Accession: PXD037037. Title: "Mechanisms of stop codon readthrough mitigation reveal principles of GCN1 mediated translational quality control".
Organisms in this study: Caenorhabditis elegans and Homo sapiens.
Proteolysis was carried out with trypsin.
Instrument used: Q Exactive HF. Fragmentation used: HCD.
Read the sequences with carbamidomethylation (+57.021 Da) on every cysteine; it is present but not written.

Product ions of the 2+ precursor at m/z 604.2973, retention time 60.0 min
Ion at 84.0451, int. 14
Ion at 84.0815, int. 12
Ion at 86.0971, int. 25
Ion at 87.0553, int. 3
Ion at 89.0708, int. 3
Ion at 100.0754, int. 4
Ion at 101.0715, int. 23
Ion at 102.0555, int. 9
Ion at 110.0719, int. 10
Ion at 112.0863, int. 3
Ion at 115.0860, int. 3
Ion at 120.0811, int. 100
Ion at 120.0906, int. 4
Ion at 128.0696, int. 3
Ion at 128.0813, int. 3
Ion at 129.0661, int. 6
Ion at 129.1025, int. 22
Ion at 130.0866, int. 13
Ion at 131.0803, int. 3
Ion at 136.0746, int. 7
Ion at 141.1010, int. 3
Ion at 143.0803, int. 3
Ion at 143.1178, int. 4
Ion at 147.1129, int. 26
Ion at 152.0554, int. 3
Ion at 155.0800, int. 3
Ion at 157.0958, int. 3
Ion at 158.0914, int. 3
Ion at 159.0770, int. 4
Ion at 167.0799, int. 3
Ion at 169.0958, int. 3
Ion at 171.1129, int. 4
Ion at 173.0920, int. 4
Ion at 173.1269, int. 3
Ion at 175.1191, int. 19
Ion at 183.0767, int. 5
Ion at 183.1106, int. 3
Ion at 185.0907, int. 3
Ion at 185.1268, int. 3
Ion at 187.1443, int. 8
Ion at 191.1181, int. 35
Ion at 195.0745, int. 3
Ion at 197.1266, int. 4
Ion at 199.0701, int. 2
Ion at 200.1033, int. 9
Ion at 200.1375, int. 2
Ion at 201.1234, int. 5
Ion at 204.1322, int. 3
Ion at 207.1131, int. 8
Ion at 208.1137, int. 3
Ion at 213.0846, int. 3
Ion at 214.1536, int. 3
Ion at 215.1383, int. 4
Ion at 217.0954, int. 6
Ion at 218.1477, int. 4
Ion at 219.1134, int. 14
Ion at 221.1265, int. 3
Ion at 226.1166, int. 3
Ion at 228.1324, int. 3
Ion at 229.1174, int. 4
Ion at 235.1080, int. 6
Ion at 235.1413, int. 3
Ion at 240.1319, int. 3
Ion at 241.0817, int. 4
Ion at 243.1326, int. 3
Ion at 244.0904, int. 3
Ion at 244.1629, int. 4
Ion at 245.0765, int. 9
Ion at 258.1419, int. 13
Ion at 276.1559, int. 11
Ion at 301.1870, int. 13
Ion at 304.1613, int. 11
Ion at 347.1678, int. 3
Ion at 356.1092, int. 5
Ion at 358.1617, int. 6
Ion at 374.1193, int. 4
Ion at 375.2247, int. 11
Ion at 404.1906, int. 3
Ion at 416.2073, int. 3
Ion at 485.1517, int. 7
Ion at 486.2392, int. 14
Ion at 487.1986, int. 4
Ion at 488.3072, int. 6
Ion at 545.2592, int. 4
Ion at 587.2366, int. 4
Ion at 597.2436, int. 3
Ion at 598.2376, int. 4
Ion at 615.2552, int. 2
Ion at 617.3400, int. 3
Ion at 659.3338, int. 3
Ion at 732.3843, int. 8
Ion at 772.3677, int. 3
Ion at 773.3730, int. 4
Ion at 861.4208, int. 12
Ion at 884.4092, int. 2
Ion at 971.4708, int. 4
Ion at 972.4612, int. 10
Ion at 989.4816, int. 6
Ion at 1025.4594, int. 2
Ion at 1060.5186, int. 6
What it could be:
* FAQEDELVEK | 99%
Mods: none
Molecular formula: C53H82N12O20
Intensity explained: 61%
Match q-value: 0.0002
Protein match: Dynein heavy chain, cytoplasmic (dhc-1, Q19020)
Protein's organism: Caenorhabditis elegans
Fragment matches:
mz,ion
84.0451,Imm-E-H2O
84.0815,Imm-K-NH3
86.0971,Imm-L/I
101.0715,Imm-Q
102.0555,Imm-E
120.0811,Imm-F
129.1025,y1-H2O
130.0866,y1-NH3
147.1129,y1
191.1181,a2
200.1033,int AQ
201.1234,int VE-CO
215.1383,int EL-CO
219.1134,b2
229.1174,int VE
243.1326,int EL
245.0765,int ED
258.1419,y2-H2O
276.1559,y2
347.1678,b3
356.1092,int EDE-H2O
358.1617,int DEL
374.1193,int EDE
375.2247,y3
486.2392,y8-H2O^2
488.3072,y4
732.3843,y6
861.4208,y7
971.4708,y8-H2O
972.4612,y8-NH3
989.4816,y8
1060.5186,y9